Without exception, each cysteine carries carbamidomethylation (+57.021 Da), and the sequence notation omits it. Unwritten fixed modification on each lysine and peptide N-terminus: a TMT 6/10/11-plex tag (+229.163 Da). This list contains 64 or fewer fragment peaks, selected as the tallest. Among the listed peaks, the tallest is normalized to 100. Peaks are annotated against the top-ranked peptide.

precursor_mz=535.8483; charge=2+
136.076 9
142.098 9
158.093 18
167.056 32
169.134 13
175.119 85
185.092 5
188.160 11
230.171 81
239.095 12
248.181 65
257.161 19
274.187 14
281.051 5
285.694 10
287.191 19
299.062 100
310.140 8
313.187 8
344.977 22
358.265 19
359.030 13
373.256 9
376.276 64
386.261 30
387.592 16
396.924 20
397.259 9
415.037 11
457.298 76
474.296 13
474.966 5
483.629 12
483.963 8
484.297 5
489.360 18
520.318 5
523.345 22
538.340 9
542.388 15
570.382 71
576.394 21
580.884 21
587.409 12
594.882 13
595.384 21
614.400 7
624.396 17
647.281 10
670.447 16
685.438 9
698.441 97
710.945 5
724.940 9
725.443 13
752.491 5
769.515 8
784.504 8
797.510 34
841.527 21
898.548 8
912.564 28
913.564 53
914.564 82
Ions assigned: 175.119 y1, 274.187 y2, 373.256 y3, 614.400 y5, 685.438 y6, 784.504 y7, 287.191 b1, 386.261 b2, 457.298 b3, 570.382 b4, 698.441 b5, 797.510 b6, 158.093 y1-NH3, 257.161 y2-NH3, 358.265 a2, 542.388 a4, 670.447 a5, 769.515 a6, 313.187 internal ALQ, 230.171 tag ion
Best match: GVALQVVR
Probability: 99%
Runners-up: none found
PTMs: only the fixed ones
Calculated mass: 1069.6811 Da
Precursor error: +0.9 ppm
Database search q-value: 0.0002
Protein: Neuropilin-2 (NRP2, O60462)
Species: Homo sapiens
Order not shown by the fragments: none

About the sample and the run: Organism(s): Homo sapiens. Digestion of the proteins employed trypsin. The fragmentation method was HCD, and the measurements were made on Q Exactive.